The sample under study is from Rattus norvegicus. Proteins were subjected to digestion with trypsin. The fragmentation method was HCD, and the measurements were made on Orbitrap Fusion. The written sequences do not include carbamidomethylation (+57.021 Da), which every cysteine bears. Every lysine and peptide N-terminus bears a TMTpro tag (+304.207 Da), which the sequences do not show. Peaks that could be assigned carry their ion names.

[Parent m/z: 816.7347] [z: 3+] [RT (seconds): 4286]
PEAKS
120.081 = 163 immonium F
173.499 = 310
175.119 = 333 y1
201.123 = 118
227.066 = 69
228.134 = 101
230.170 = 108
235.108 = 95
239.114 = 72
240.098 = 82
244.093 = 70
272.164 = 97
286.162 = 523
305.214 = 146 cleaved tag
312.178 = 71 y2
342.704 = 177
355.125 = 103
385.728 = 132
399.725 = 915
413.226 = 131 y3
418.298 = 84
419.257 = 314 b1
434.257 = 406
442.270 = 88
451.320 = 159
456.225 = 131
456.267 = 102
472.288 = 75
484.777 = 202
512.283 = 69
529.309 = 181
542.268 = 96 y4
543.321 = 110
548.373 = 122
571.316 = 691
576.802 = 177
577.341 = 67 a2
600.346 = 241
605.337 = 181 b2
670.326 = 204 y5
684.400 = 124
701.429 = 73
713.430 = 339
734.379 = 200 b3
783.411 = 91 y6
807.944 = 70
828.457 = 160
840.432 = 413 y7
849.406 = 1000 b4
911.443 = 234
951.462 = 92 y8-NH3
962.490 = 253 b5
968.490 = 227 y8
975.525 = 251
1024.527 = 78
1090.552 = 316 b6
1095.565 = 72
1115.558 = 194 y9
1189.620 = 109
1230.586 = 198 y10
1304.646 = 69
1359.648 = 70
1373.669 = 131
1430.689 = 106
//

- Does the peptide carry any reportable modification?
  No modifications to list.

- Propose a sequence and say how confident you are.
  NWEDLQQDFQGIQETHR [secure]

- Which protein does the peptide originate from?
  Transmembrane protein 120A (Tmem120a, Q5HZE2), residues 15 to 31 (not unique: other genes encoding it, 1).

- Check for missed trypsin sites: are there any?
  Zero.

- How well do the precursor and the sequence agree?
  The calculated value is m/z 816.7336, and the resulting error is +1.3 ppm.